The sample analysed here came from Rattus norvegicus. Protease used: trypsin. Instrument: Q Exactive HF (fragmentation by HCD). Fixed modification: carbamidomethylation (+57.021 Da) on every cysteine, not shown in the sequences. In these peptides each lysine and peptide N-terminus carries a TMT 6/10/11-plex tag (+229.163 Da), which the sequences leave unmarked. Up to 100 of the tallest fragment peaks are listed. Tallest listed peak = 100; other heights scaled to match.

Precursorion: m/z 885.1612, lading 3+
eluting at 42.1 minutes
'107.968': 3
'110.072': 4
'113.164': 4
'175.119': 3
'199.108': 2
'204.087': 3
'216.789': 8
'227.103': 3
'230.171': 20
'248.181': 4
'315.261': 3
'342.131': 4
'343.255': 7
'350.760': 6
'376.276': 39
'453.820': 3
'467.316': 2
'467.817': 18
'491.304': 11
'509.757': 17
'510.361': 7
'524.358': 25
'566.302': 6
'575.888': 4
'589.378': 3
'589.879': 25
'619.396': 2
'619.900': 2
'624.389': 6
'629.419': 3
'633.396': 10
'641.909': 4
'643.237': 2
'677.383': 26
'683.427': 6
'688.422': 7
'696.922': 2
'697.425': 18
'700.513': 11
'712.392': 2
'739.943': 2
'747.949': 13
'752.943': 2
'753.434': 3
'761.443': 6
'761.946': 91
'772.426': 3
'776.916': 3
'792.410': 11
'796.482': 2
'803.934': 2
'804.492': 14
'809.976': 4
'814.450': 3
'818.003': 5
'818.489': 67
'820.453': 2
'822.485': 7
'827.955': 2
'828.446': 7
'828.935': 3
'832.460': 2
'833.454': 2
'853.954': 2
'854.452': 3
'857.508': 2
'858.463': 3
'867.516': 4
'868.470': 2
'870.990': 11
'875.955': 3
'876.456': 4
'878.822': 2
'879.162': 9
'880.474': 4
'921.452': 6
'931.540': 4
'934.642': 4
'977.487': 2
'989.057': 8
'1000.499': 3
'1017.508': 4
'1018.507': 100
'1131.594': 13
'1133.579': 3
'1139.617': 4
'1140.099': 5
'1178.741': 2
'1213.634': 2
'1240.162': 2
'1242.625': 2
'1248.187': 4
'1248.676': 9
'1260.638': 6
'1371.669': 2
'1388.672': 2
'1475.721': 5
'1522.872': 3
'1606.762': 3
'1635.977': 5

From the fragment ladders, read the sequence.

The 3+ precursor ion, m/z 885.1612, has neutral mass 2652.462 Da.

We read the y series from the C-terminus, starting from water plus a proton (19.018):
y1 376.276: +357.258 = K(+229.16)
y2 491.304: +115.028 = D
y3 677.383: +186.079 = W
y4 792.410: +115.027 = D
y5 921.452: +129.042 = E
y6 1018.507: +97.055 = P
y7 1131.594: +113.087 = L/I
y8 1260.638: +129.044 = E
y10 1475.721: +215.083 = tentatively N + T, or Q + S, order unknown
y11 1606.762: +131.041 = M
What is left from the last y ion to MH+: 1046.71 = a stretch of undetermined residues

b ladder as read from the N-terminus, with a proton (1.007) as the base:
b1 343.255: +342.248 = L/I with the terminal +229.16
b2 700.513: +357.258 = K(+229.16)
b(n) 1178.741: +478.228 = a stretch of undetermined residues
b(n) 1522.872: +344.131 = a stretch of undetermined residues

b 700.513 plus y 1606.762 differs from the neutral mass plus two protons by 347.20 = a stretch of undetermined residues

These steps get as far as LK(347.20 Da)M(215.083 Da)ELPEDWDK, leaving the gaps open. L is written for L/I.

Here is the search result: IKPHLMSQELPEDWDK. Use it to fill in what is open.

- PHL: calculated 347.196, observed 347.20
- SQ: calculated 215.091, observed 215.083
The whole peptide comes to 2652.455 Da, against 2652.462 measured.

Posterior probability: 0.99
Explained peaks: 110.072 (immonium H) | 199.108 (int PE-CO) | 227.103 (int PE) | 230.171 (tag ion) | 315.261 (a1) | 342.131 (int PED) | 343.255 (b1) | 350.760 (b2^2+) | 376.276 (y1) | 467.817 (b4^2+) | 491.304 (y2) | 509.757 (y6^2+) | 524.358 (b5^2+) | 566.302 (y7^2+) | 589.879 (b6^2+) | 624.389 (b7-H2O^2+) | 633.396 (b7^2+) | 643.237 (int PEDWD) | 677.383 (y3) | 688.422 (b8-H2O^2+) | 697.425 (b8^2+) | 700.513 (b2) | 752.943 (b9-H2O^2+) | 753.434 (b9-NH3^2+) | 761.946 (b9^2+) | 792.410 (y4) | 809.976 (b10-NH3^2+) | 818.489 (b10^2+) | 879.162 (precursor-H2O^3+) | 921.452 (y5) | 931.540 (b12^2+) | 977.487 (y14^2+) | 989.057 (b13^2+) | 1000.499 (y6-H2O) | 1018.507 (y6) | 1131.594 (y7) | 1178.741 (b6) | 1242.625 (y8-H2O) | 1260.638 (y8) | 1371.669 (y9-NH3) | 1475.721 (y10) | 1522.872 (b9) | 1606.762 (y11) | 1635.977 (b10)